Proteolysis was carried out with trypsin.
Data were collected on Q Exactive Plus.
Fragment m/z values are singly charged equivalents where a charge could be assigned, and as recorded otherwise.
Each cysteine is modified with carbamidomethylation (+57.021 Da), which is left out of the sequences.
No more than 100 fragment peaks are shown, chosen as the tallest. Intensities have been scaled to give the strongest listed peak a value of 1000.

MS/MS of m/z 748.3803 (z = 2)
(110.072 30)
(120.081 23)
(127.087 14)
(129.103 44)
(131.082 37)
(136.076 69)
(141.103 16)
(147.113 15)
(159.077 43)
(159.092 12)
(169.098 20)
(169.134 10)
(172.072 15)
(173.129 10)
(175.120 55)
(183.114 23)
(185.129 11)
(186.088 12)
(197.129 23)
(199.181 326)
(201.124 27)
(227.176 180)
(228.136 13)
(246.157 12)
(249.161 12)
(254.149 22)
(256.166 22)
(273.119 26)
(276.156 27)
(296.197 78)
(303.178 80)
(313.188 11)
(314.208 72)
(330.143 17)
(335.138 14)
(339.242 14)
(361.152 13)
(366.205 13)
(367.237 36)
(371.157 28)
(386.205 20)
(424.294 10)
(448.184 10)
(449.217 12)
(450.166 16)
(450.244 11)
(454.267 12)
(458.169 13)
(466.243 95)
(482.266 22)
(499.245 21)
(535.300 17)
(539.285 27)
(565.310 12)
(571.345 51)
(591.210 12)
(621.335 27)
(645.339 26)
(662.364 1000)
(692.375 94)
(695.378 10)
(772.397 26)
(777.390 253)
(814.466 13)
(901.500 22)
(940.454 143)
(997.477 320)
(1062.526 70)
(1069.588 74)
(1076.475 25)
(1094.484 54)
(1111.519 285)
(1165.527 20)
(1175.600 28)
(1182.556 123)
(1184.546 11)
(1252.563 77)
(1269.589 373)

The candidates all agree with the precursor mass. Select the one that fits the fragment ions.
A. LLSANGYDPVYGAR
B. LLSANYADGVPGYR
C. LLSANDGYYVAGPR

Pick A, LLSANGYDPVYGAR.

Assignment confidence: high
What each peak is:
- 662.36: y6
- 1269.59: y12
- 199.18: a2
- 997.48: y9
- 1111.52: y10
- 777.39: y7
- 227.18: b2
- 940.45: y8
- 1182.56: y11
- 466.24: y4
- 303.18: y3
- 296.20: b3-H2O
- 1252.56: y12-NH3
- 314.21: b3
- 136.08: immonium Y
- 175.12: y1
- 1094.48: y10-NH3
- 159.08: internal SA
- 131.08: internal SA-CO
- 367.24: b4-H2O
- 539.29: b6-NH3
- 201.12: internal LS
- 645.34: y6-NH3
- 273.12: internal SAN
- 197.13: internal PV
- 183.11: internal LS-H2O
- 482.27: b5-NH3
- 499.25: y9++
- 1165.53: y11-NH3
- 386.21: internal LSAN
- 330.14: internal SANG
- 450.17: internal NGYD
- 172.07: internal NG
- 335.14: internal NGY
- 565.31: y5
- 246.16: y2
- 449.22: y4-NH3
- 186.09: internal AN
- 169.13: internal PV-CO
- 173.13: internal LS-CO